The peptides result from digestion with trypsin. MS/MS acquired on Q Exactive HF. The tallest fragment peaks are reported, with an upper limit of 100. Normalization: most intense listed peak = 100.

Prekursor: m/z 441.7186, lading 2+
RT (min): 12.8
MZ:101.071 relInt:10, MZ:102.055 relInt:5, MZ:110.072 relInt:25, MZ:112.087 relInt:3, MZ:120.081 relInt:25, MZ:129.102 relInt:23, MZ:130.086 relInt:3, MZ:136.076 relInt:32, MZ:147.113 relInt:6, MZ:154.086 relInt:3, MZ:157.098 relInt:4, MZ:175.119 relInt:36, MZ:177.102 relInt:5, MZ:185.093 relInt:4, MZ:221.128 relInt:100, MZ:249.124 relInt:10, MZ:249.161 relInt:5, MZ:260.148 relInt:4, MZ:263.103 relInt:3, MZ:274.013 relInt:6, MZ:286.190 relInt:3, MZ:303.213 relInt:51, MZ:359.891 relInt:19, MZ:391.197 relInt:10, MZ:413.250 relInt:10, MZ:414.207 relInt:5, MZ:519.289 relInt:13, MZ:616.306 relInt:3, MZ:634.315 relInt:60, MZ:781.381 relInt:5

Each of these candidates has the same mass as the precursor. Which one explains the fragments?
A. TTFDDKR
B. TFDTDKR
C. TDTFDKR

Answer B: TFDTDKR. How many b and y ions match? 4 for A, 8 for B and 4 for C.

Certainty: near certain
Ions assigned:
  112.087 R-NH3 immonium
  120.081 F immonium
  175.119 y1
  221.128 a2
  249.124 b2
  260.148 y4++
  263.103 int. FD
  286.190 y2-NH3
  303.213 y2
  391.197 y6++
  519.289 y4
  616.306 y5-H2O
  634.315 y5
  781.381 y6